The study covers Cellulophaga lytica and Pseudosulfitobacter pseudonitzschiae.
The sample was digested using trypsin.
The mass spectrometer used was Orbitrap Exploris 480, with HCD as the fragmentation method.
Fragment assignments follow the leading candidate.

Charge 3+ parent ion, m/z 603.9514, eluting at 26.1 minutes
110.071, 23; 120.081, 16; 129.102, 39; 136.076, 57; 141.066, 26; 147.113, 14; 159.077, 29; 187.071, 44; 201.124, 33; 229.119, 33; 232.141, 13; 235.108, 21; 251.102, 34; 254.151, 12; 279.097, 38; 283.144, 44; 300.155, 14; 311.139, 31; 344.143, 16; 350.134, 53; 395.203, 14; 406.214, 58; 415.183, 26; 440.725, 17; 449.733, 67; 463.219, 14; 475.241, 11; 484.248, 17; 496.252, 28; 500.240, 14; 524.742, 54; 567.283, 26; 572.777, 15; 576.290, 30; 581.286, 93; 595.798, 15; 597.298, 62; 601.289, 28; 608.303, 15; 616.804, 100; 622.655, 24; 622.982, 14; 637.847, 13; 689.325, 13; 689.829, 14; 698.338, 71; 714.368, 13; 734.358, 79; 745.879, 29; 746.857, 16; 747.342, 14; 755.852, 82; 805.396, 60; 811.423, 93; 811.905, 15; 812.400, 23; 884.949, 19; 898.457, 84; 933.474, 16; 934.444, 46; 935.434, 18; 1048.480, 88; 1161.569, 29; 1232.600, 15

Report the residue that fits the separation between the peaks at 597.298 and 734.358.
Gap: 137.060 | Match: histidine (H) | Residue mass: 137.059

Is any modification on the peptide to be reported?
No, there is none to report.

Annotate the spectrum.
616.804 y11^2+ | 581.286 y10^2+ | 1048.480 y9 | 755.852 y13^2+ | 734.358 y6 | 698.338 y12^2+ | 597.298 y5 | 805.396 y7 | 136.076 Imm-Y | 524.742 y9^2+ | 350.134 internal DYA | 934.444 y8 | 187.071 b2 | 279.097 internal DY | 251.102 internal DY-CO | 229.119 internal DI | 201.124 internal DI-CO | 1161.569 y10 | 159.077 a2 | 496.252 y4 | 415.183 b4 | 110.071 Imm-H | 812.400 y14^2+ | 235.108 internal YA | 344.143 internal DID | 1232.600 y11 | 572.777 y10-NH3^2+ | 689.829 y12-NH3^2+ | 300.155 b3 | 395.203 y3 | 747.342 y13-NH3^2+ | 463.219 internal IDYA | 232.141 y2 | 689.325 y12-H2O^2+

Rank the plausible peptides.
ADIDYALNEAHTTYGR - confident
Probably mixed in: YFSPLTHMGR, charge 2, m/z 604.80; its peaks: 311.139 b2 | 500.240 y4 | 601.289 y5 | 714.368 y6 | 811.423 y7 | 898.457 y8